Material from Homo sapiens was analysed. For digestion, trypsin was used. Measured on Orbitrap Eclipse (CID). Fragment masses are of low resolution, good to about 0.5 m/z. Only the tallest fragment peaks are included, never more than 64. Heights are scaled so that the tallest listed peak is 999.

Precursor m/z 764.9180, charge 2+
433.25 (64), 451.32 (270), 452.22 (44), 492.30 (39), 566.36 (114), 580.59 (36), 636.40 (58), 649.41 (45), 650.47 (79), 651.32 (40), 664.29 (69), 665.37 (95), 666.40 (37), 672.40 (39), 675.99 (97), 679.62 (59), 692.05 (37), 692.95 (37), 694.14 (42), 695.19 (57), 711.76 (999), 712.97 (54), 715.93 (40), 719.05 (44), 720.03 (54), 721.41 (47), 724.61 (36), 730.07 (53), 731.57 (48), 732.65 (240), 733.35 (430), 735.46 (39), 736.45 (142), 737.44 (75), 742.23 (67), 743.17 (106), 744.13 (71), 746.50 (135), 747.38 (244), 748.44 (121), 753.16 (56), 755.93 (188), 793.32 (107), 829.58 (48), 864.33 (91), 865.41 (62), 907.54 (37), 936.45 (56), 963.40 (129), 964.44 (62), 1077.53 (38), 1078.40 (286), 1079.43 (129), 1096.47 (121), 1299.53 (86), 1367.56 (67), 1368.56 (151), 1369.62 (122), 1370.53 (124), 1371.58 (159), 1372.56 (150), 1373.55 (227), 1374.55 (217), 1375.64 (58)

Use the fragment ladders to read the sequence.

For precursor m/z 764.9180 and charge 2+: neutral mass 1527.821 Da.

y series read C-terminus first; origin at water plus a proton (19.018):
y1 451.32: +432.30 = K(+304.21)
y2 566.36: +115.04 = D
y3 665.37: +99.01 = V
y4 736.45: +71.08 = A
y6 936.45: +200.00 = maybe A + E, or L/I + S, or T + V; order not shown
y7 1096.47: +160.02 = C(+57.02)
Mass difference, last y ion to MH+: 432.36 = Q with the terminal +304.21

b ions read from the N-terminal end; the starting point is a proton (1.007):
b 664.29: +663.28 = a stretch of undetermined residues
b 793.32: +129.03 = E
b 864.33: +71.01 = A
b 963.40: +99.07 = V
b 1078.40: +115.00 = D
From the final b ion to the full peptide (MH+, water subtracted): 432.42 = K(+304.21)

Across the two ladders, b 664.29 to the complement of y 936.45: 70.90 = A

Answer: the peptide is (+304.21)-QC(+57.02)AEAVDK(+304.21), with calculated mass 1527.821 Da.

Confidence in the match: confident
Ion assignments:
y1 451.32
y1 isotope 452.22
y2 566.36
a3 636.40
b3 664.29
y3 665.37
y3 isotope 666.40
y4 736.45
y4 isotope 737.44
precursor-H2O^2+ 755.93
b4 793.32
b5 864.33
y6 936.45
b6 963.40
b6 isotope 964.44
b7 1078.40
b7 isotope 1079.43
y7 1096.47